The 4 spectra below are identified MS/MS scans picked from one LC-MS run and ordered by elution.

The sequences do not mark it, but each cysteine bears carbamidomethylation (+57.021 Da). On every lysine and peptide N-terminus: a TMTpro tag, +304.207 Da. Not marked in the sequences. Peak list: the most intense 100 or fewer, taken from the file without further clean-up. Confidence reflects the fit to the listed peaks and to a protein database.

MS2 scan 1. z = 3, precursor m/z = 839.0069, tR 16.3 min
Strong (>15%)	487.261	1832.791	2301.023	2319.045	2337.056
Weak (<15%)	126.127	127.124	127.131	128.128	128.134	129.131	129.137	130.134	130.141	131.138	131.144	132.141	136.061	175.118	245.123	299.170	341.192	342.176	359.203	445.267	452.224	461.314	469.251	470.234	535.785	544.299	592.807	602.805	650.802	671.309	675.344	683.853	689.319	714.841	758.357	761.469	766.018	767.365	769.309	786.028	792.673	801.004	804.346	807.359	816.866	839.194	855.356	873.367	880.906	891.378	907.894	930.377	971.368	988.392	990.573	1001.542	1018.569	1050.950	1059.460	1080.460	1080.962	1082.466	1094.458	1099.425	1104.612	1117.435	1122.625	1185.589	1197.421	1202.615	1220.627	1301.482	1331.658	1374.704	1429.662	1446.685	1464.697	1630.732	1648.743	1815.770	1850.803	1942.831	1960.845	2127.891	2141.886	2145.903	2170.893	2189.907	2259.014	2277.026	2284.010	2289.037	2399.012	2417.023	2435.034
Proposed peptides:
1. RSGRQES(+79.97)DEDS(+79.97)DSDQPSR (secure, 98%)
Modifications: phosphorylation on S7 and phosphorylation on S11
Observed mass: 2513.999 Da
Fragment matches: 126.127 -> reporter; 127.124 -> reporter; 127.131 -> reporter; 128.128 -> reporter; 128.134 -> reporter; 129.131 -> reporter; 129.137 -> reporter; 130.134 -> reporter; 130.141 -> reporter; 131.138 -> reporter; 131.144 -> reporter; 132.141 -> reporter; 175.118 -> y1; 245.123 -> y2-17; 341.192 -> y3-18; 342.176 -> y3-17; 359.203 -> y3; 445.267 -> b5^2+; 461.314 -> b1; 469.251 -> y4-18; 470.234 -> y4-17; 487.261 -> y4; 544.299 -> b7-98^2+; 650.802 -> b8^2+; 671.309 -> y6-18; 689.319 -> y6; 761.469 -> b4; 804.346 -> y7; 873.367 -> y8-98; 988.392 -> y9-98; 990.573 -> a6; 1001.542 -> b6-17; 1018.569 -> b6; 1117.435 -> y10-98; 1202.615 -> b8-98; 1331.658 -> b9-98; 1446.685 -> b10-98

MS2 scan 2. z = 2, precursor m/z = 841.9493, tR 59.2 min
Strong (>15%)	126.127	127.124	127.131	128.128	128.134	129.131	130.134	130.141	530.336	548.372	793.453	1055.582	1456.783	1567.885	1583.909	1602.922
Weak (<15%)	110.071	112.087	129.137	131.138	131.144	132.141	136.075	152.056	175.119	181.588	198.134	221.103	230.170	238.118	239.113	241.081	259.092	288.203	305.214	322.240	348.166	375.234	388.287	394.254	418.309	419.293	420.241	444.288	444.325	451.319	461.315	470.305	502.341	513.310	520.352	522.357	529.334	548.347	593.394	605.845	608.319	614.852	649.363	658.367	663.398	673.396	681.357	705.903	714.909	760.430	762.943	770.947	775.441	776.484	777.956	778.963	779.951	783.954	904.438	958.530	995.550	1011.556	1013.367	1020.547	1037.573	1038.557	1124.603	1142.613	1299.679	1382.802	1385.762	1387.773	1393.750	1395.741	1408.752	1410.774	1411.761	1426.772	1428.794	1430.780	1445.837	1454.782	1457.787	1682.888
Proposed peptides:
1. RS(+79.97)PPTSGLQSLR (secure, 99%)
Modifications: phosphorylation on S2
Observed mass: 1681.884 Da
Fragment matches: 112.087 -> imm(R-17); 126.127 -> reporter; 127.124 -> reporter; 127.131 -> reporter; 128.128 -> reporter; 128.134 -> reporter; 129.131 -> reporter; 129.137 -> reporter; 130.134 -> reporter; 130.141 -> reporter; 131.138 -> reporter; 131.144 -> reporter; 132.141 -> reporter; 175.119 -> y1; 288.203 -> y2; 305.214 -> cleaved tag; 375.234 -> y3; 461.315 -> b1; 530.336 -> b2-98; 605.845 -> b9-98^2+; 649.363 -> b10-98^2+; 673.396 -> y6; 705.903 -> b11-98^2+; 760.430 -> y7; 958.530 -> y9; 1037.573 -> y10-18; 1038.557 -> y10-17; 1055.582 -> y10; 1124.603 -> y11-98; 1682.888 -> precursor

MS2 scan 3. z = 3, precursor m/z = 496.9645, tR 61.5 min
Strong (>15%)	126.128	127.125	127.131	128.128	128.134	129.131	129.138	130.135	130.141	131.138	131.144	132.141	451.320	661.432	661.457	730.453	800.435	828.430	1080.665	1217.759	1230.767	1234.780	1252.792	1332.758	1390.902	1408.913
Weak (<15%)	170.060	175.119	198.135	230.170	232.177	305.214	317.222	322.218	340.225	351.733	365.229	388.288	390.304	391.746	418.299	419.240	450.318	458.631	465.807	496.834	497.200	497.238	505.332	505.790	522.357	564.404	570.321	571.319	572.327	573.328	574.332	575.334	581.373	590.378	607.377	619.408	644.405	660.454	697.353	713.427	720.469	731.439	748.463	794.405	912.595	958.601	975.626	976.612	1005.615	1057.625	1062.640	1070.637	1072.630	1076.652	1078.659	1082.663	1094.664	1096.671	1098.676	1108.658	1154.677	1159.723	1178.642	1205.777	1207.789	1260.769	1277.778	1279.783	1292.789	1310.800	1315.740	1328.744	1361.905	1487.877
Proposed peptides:
1. LSRS(+79.97)PLK (probable, 95%)
2. ISRS(+79.97)PLK (outside chance, 5%)
Modifications: phosphorylation on S4
Observed mass: 1487.872 Da
Fragment matches (first sequence): 126.128 -> reporter; 127.125 -> reporter; 127.131 -> reporter; 128.128 -> reporter; 128.134 -> reporter; 129.131 -> reporter; 129.138 -> reporter; 130.135 -> reporter; 130.141 -> reporter; 131.138 -> reporter; 131.144 -> reporter; 132.141 -> reporter; 305.214 -> cleaved tag; 322.218 -> b3-18^2+; 390.304 -> a1; 418.299 -> b1; 451.320 -> y1; 505.332 -> b2; 564.404 -> y2; 644.405 -> b3-17; 661.432 -> b3; 661.457 -> y3; 730.453 -> b4-98; 800.435 -> a4; 828.430 -> b4

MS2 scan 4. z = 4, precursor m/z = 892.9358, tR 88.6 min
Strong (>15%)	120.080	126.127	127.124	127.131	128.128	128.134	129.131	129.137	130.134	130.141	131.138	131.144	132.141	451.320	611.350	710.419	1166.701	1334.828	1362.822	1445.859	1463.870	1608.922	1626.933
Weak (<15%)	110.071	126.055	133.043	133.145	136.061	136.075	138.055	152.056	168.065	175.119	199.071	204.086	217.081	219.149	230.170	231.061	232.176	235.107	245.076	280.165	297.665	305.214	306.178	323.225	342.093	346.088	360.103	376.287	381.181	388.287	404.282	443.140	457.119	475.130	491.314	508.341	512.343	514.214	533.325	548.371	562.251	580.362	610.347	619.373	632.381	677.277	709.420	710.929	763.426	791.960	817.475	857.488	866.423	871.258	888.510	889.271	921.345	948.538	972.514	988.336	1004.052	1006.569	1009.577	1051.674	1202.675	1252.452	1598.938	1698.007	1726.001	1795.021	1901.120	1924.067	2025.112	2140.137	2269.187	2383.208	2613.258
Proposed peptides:
1. VSQKDPVTYVS(+79.97)ETDEDDDFVCK (probable, 90%)
2. VSQKDPVTYVSET(+79.97)DEDDDFVCK (outside chance, 10%)
Modifications: phosphorylation on S11
Observed mass: 3567.714 Da
Fragment matches (first sequence): 120.080 -> imm(F); 126.127 -> reporter; 127.124 -> reporter; 127.131 -> reporter; 128.128 -> reporter; 128.134 -> reporter; 129.131 -> reporter; 129.137 -> reporter; 130.134 -> reporter; 130.141 -> reporter; 131.138 -> reporter; 131.144 -> reporter; 132.141 -> reporter; 133.043 -> imm(C(cam)); 133.145 -> reporter; 136.075 -> imm(Y); 199.071 -> int(TD-18); 217.081 -> int(TD); 231.061 -> int(DD); 245.076 -> int(DE); 297.665 -> y2-17^2+; 305.214 -> cleaved tag; 306.178 -> y2^2+; 342.093 -> int(DED-18); 346.088 -> int(DDD); 360.103 -> int(DED); 376.287 -> a1; 404.282 -> b1; 451.320 -> y1; 475.130 -> int(DEDD); 491.314 -> b2; 611.350 -> y2; 619.373 -> b3; 632.381 -> b6^2+; 710.419 -> y3; 763.426 -> int(SQKD); 857.488 -> y4; 972.514 -> y5; 1051.674 -> b4; 1166.701 -> b5; 1334.828 -> a7; 1362.822 -> b7; 1445.859 -> b8-18; 1463.870 -> b8; 1598.938 -> a9; 1608.922 -> b9-18; 1626.933 -> b9; 1698.007 -> a10; 1726.001 -> b10; 1795.021 -> b11-98; 1924.067 -> b12-98; 2025.112 -> b13-98; 2140.137 -> b14-98; 2269.187 -> b15-98

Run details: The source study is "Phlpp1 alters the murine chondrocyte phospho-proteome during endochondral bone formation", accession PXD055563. The sample derives from Mus musculus. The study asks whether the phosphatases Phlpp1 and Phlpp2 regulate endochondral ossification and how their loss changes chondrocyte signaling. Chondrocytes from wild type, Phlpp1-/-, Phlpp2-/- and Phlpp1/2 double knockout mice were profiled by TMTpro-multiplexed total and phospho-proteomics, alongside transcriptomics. Experimental condition: material: chondrocytes; extract: phosphopeptide enriched (Fe-NTA); fraction: 08. Proteins were proteolysed with trypsin. Instrument = Orbitrap Fusion Lumos.